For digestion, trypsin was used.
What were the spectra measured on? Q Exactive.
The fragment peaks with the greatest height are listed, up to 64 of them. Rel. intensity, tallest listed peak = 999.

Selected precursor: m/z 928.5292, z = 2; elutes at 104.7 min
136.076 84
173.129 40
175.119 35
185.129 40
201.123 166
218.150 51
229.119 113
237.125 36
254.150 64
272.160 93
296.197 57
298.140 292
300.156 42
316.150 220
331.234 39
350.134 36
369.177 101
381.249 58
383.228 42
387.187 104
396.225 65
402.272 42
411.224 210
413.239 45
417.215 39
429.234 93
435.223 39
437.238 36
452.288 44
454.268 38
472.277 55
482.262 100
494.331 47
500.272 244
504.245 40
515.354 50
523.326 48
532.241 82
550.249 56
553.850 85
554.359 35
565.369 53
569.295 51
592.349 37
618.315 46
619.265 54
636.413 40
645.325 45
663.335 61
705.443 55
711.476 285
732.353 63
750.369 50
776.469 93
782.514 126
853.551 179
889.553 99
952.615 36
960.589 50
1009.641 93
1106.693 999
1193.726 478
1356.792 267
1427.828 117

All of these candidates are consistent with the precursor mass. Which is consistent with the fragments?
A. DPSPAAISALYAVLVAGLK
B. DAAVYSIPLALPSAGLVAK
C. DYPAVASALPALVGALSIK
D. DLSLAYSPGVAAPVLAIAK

The answer is D. b and y ions with a match: 0 for A, 1 for B, 1 for C and 20 for D.

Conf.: 0.99
Annotation:
136.076 Imm-Y
185.129 internal LA
201.123 a2
218.150 y2
229.119 b2
254.150 internal PGV
272.160 internal SLA
298.140 b3-H2O
316.150 b3
331.234 y3
381.249 internal APVL
396.225 internal PGVAA
402.272 y4
411.224 b4-H2O
429.234 b4
435.223 internal SLAY
472.277 a5
482.262 b5-H2O
494.331 internal PVLAI
500.272 b5
515.354 y5
553.850 y12++
565.369 internal PVLAIA
645.325 b6-H2O
663.335 b6
711.476 y7
732.353 b7-H2O
750.369 b7
782.514 y8
853.551 y9
952.615 y10
1009.641 y11
1106.693 y12
1193.726 y13
1356.792 y14
1427.828 y15